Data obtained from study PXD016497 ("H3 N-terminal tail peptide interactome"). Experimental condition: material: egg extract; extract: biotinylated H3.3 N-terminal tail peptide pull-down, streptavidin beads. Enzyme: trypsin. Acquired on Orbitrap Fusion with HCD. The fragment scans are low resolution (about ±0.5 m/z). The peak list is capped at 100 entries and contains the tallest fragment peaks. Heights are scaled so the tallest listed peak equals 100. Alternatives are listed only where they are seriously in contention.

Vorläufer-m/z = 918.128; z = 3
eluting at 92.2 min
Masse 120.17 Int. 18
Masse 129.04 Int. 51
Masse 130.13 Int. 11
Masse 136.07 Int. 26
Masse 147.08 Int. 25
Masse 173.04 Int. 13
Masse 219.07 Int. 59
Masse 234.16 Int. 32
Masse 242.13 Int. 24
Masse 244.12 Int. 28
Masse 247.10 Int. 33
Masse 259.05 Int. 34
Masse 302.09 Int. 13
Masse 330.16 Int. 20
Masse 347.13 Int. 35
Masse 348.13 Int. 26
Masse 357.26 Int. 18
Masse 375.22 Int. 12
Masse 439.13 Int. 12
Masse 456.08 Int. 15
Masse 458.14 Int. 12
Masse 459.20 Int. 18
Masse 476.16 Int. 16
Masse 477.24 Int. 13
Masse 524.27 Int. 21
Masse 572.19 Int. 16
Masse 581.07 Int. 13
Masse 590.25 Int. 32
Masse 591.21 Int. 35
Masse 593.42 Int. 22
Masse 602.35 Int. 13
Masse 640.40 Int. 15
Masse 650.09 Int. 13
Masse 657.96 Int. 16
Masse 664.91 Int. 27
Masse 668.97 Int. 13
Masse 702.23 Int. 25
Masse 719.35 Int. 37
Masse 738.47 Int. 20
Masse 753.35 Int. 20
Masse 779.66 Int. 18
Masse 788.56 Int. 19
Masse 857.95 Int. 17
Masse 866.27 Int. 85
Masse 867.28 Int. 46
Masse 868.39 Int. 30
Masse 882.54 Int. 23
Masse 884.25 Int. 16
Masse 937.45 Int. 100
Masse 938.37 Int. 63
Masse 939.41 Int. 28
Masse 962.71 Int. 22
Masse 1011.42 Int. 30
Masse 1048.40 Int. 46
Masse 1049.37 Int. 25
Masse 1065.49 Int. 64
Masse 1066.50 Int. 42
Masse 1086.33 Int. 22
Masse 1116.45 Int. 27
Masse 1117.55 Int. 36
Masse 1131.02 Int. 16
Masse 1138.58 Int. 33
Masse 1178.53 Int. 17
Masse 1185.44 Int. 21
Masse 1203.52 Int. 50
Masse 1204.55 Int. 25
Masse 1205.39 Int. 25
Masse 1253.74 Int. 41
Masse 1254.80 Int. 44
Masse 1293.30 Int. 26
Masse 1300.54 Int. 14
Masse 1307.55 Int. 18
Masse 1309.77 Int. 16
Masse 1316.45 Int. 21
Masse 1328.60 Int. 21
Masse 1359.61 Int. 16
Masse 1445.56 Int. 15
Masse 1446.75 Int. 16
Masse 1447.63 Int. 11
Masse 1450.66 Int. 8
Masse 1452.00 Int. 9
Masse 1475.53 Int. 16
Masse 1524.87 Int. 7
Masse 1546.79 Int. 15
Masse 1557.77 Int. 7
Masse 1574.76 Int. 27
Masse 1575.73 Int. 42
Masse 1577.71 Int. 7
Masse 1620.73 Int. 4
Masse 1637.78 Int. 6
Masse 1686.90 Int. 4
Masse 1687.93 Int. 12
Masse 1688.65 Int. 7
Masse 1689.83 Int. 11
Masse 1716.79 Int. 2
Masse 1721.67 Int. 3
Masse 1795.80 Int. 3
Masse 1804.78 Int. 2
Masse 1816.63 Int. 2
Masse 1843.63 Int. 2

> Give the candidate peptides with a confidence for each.
VFTESPDRIASIEEIQAFENELSK 0.99

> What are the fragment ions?
y1 at 147.08 | y2 at 234.16 | y3 at 347.13 | y4 at 476.16 | y5 at 590.25 | y6 at 719.35 | y7 at 866.27 | y8 at 937.45 | y9 at 1065.49 | y10 at 1178.53 | y11 at 1307.55 | y20++ at 1138.58 | y22++ at 1253.74 | b2 at 247.10 | b10 at 1116.45 | b11++ at 602.35 | b13 at 1445.56 | b14 at 1574.76 | b15 at 1687.93 | y1-H2O at 129.04 | y5-H2O at 572.19 | y15-H2O at 1689.83 | b14-NH3 at 1557.77 | a2 at 219.07 | b3-H2O or y3-NH3 at 330.16 | b4-H2O or y4-NH3 at 459.20 | b11 or b21++ at 1203.52 | imm F at 120.17 | y7 M+1 at 867.28 | y8 M+1 at 938.37 | y9 M+1 at 1066.50 | b13 M+1 at 1446.75

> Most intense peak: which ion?
That peak, m/z 937.45, is y8: the last 8 residues (AFENELSK), charge 1+.

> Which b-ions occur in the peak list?
b2, b10, b11, b13, b14 and b15.

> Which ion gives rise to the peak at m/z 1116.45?
m/z 1116.45 is labelled b10, which refers to the first 10 residues (VFTESPDRIA), charge 1+.

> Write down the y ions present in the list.
y1, y2, y3, y4, y5, y6, y7, y8, y9, y10, y11, y20 and y22.